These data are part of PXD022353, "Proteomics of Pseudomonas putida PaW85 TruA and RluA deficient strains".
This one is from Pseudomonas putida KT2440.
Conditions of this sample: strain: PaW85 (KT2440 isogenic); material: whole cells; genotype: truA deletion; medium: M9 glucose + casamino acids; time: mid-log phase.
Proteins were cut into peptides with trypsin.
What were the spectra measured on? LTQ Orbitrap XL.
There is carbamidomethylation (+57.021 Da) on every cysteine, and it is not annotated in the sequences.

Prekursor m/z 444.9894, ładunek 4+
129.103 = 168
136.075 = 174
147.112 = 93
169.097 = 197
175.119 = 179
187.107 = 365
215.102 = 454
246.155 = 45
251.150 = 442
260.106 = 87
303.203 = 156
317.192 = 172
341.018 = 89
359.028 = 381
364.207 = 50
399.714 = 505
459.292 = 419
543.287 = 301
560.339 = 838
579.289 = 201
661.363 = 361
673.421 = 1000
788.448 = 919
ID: LHAEQLSSLHGSSLAAR
Probability: 99%
Runners-up: none
Modified residues: none; Calculated monoisotopic mass: 1775.9278 Da; Mass error: +0.4 ppm; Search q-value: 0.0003; Species: Pseudomonas putida; Observed mass: 1775.928 Da; Residues whose order the peaks leave open: L1-H2, A3-Q5, S7-L9, G11-L14
Peak labels:
129.103 = 168 (?)
136.075 = 174 (?)
147.112 = 93 (?)
169.097 = 197 (?)
175.119 = 179 (y1)
187.107 = 365 (?)
215.102 = 454 (?)
246.155 = 45 (y2)
251.150 = 442 (b2)
260.106 = 87 (?)
303.203 = 156 (?)
317.192 = 172 (y3)
341.018 = 89 (?)
359.028 = 381 (?)
364.207 = 50 (?)
399.714 = 505 (y8 2+)
459.292 = 419 (?)
543.287 = 301 (y11 2+)
560.339 = 838 (?)
579.289 = 201 (b5)
661.363 = 361 (y7)
673.421 = 1000 (?)
788.448 = 919 (?)